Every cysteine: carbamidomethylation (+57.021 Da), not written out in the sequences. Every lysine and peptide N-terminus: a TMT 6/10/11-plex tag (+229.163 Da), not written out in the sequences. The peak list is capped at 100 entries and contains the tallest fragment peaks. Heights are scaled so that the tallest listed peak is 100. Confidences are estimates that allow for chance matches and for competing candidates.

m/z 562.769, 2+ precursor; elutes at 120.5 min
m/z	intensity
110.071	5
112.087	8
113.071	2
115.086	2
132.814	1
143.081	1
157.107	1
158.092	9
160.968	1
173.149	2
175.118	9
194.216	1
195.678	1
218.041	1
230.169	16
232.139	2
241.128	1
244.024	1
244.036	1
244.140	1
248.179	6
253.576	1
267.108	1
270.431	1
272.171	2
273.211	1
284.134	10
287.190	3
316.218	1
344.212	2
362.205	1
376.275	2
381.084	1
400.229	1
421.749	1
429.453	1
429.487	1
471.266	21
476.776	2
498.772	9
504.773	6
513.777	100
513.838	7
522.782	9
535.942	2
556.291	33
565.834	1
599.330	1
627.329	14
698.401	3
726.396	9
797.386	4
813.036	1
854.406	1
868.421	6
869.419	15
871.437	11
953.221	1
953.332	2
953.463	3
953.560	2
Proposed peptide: GGPDAVGS(ph)R
Reliability: 0.99
Competing matches: none
Modifications: phosphorylation on S8 | Calculated monoisotopic mass: 1123.5226 Da | Explained intensity: 63% | Backbone bonds with an ion: 6 of 8 | From protein: Uncharacterized protein (CHLRE_01g025400v5, A0A2K3E6E5) | Residues: 1436-1444 | Taxon: Chlamydomonas reinhardtii | Residues the ladder does not order: P3-D4, G7-S8
Annotated peaks:
mz,ion
513.777,p-H3PO4++
556.291,b4
471.266,y5-H3PO4
230.169,tag ion
627.329,b5
175.118,y1
726.396,b6
158.092,y1-NH3
112.087,imm R-NH3
287.190,b1
698.401,a6
344.212,b2
244.140,y2-H3PO4
400.229,y4-H3PO4
157.107,y1-H2O
316.218,a2
599.330,a5

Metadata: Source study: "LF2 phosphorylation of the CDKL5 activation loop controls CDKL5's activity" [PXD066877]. Organism: Chlamydomonas reinhardtii. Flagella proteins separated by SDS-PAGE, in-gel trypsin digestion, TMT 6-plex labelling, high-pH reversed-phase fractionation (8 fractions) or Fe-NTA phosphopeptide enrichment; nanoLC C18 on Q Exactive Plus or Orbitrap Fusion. The sample: method: TMT 6-plex, Q Exactive Plus. The protein sample was treated with trypsin for digestion. The data were collected using HCD fragmentation.